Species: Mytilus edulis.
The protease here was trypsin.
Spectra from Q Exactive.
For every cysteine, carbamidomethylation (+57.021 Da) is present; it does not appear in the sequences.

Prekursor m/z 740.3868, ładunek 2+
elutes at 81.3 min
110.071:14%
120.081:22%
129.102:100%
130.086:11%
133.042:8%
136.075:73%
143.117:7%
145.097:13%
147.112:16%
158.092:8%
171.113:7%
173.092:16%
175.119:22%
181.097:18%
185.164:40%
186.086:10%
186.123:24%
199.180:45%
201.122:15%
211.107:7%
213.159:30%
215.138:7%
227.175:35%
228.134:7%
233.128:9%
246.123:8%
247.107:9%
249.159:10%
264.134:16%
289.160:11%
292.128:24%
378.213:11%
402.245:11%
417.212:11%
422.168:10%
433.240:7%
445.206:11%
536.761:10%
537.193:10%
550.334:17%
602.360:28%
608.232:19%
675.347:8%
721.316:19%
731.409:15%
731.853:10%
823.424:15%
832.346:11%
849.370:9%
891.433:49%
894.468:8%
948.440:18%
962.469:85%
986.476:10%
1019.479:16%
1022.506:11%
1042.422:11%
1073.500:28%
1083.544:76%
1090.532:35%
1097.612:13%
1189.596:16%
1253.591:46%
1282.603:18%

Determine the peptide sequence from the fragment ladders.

Precursor m/z = 740.3868, charge = 2+, neutral mass = 1478.759 Da.

The y ions, taken from the C-terminus, build up from water plus a proton (19.018):
y1 175.119: +156.101 = R
y2 289.160: +114.041 = N
y3 402.245: +113.085 = L/I
y5 602.360: +200.115 = a gap consistent with L/I + S, or T + V
y6 731.409: +129.049 = E
y7 891.433: +160.024 = C(+57.02)
y8 962.469: +71.036 = A
y9 1090.532: +128.063 = Q
y10 1253.591: +163.059 = Y
Taking the last y ion from MH+ leaves 226.18 = possibly L/I + L/I

Together the steps give <226.18>YQACE<200.115>LNR, with each open stretch written as its mass. L is written for L/I.

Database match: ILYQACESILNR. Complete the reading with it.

The gap of 226.18 is IL, calculated 226.168.
The gap of 200.115 is SI, calculated 200.116.
Calculated mass 1478.755 Da; observed 1478.759 Da.

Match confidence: 0.99
Assigned peaks: 133.042 is imm. C(cam) | 136.075 is imm. Y | 158.092 is y_1-NH3 | 175.119 is y_1 | 199.180 is a_2 | 227.175 is b_2 | 289.160 is y_2 | 402.245 is y_3 | 536.761 is y_9-H2O++ | 602.360 is y_5 | 731.409 is y_6 | 891.433 is y_7 | 962.469 is y_8 | 1073.500 is y_9-NH3 | 1090.532 is y_9 | 1253.591 is y_10
Further peaks fit a co-eluting peptide: QYGLAVQIADCDK (2+), giving 147.112 is y_1 | 292.128 is b_2 | 422.168 is y_3 | 537.193 is y_4 | 608.232 is y_5 | 721.316 is y_6 | 849.370 is y_7 | 948.440 is y_8 | 1019.479 is y_9